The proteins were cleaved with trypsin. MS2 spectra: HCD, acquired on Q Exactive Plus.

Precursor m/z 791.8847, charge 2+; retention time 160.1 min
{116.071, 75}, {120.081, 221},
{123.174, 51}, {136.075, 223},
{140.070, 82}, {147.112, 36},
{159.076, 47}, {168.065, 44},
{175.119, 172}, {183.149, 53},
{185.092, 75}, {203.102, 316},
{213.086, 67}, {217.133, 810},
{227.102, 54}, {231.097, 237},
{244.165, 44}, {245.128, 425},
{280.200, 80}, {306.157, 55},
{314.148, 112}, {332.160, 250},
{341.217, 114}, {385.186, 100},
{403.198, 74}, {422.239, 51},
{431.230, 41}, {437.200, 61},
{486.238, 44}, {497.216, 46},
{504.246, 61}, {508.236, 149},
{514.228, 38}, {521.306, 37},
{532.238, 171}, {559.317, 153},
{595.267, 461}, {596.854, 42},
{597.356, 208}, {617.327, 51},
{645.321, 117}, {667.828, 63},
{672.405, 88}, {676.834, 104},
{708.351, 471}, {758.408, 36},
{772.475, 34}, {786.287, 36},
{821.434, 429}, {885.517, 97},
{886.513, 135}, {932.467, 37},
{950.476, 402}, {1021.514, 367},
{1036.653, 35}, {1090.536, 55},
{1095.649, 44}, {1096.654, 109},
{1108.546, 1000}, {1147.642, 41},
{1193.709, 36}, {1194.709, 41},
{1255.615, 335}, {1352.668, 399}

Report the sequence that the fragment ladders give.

Precursor m/z 791.8847, charge 2+, neutral mass 1581.755 Da.

The y-ion series, read from the C-terminus, with a start of 19.018 (water plus a proton):
y1 175.119: +156.101 = R
y2 306.157: +131.038 = M
y3 437.200: +131.043 = M
y4 508.236: +71.036 = A
y5 595.267: +87.031 = S
y6 708.351: +113.084 = L/I
y7 821.434: +113.083 = L/I
y8 950.476: +129.042 = E
y9 1021.514: +71.038 = A
y10 1108.546: +87.032 = S
y11 1255.615: +147.069 = F
y12 1352.668: +97.053 = P
Intact peptide (MH+) less the final y ion: 230.09 = a gap consistent with E + T, or M + V

From these steps alone: (230.09 Da)PFSAELLSAMMR. Any L could be I.

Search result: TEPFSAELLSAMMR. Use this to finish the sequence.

230.09: TE, 230.090 by calculation
Whole peptide: calculated 1581.753 Da, measured 1581.755.

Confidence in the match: 99%
Assignments:
120.081: imm(F)
159.076: int SA
175.119: y1
203.102: a2
213.086: b2-18
217.133: int PF-28
227.102: int EP
231.097: b2
245.128: int PF
306.157: y2
314.148: int PFS-18
332.160: int PFS
403.198: int PFSA
437.200: y3
508.236: y4
532.238: int PFSAE
595.267: y5
645.321: int PFSAEL
667.828: y12-18^2
676.834: y12^2
708.351: y6
821.434: y7
932.467: y8-18
950.476: y8
1021.514: y9
1090.536: y10-18
1108.546: y10
1255.615: y11
1352.668: y12